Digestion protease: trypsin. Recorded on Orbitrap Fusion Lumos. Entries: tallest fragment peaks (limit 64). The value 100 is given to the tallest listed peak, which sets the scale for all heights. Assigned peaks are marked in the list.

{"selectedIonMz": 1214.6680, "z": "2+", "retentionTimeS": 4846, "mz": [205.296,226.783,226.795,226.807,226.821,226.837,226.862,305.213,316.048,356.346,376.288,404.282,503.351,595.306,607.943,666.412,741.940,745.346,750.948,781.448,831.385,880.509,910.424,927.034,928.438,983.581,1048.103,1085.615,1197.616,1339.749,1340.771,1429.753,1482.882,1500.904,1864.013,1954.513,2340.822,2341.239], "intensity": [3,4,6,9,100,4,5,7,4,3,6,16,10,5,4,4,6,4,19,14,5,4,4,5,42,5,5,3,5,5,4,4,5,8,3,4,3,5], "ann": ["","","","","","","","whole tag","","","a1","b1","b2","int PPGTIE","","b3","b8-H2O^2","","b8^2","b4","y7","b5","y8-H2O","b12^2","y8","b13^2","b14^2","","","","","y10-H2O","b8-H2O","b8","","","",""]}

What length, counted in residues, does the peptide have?
Number of residues: 16.

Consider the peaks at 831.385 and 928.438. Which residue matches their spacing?
Between the peaks lies a gap of 97.053, matching proline (P), for which the residue mass is 97.053.

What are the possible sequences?
(+304.21)-VVYDVTSK(+304.21)PPGTIEWE, secure

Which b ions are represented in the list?
b1, b2, b3, b4, b5, b8, b12, b13 and b14.

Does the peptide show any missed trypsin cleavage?
None present.